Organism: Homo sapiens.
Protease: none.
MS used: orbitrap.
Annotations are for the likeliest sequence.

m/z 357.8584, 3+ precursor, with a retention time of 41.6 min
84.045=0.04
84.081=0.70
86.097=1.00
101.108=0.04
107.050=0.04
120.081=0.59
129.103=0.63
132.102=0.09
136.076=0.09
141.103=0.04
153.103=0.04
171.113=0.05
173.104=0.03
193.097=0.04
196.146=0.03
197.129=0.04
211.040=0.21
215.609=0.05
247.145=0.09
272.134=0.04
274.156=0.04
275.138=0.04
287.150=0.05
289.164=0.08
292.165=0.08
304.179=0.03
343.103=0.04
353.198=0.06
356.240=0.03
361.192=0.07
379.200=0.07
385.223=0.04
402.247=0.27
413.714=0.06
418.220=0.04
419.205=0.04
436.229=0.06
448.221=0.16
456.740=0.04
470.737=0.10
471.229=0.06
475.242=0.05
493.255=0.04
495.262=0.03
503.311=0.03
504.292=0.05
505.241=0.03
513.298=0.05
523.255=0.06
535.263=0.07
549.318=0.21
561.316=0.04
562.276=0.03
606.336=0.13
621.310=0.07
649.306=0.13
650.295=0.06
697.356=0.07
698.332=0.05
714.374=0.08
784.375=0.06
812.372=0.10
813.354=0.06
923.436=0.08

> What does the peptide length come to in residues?
Length: 9 residues.

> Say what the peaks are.
y1 132.102, y3 402.247, y4 549.318, y5 606.336, b2 292.165, b3 379.200, b5 523.255, b7^2 413.714, b8^2 470.737, y3-NH3 385.223, b2-H2O 274.156, b2-NH3 275.138, b3-H2O 361.192, b4-H2O 448.221, b5-H2O 505.241, b8-NH3 923.436, a1 101.108, internal-FR 304.179, internal-FRN 418.220, internal-GFRN 475.242, Imm-K-NH3 84.081, Imm-L/I 86.097, Imm-F 120.081, Imm-Y 136.076

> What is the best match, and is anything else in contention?
KYSSGFRNI
Confidence in the match: 99%

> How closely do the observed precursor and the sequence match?
The calculated m/z is 357.8576, so the error is +2.3 ppm.

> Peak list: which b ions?
b2, b3, b5, b7 and b8.

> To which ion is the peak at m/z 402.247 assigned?
The ion observed at m/z 402.247 is y3. It represents the last 3 residues (RNI), charge 1+.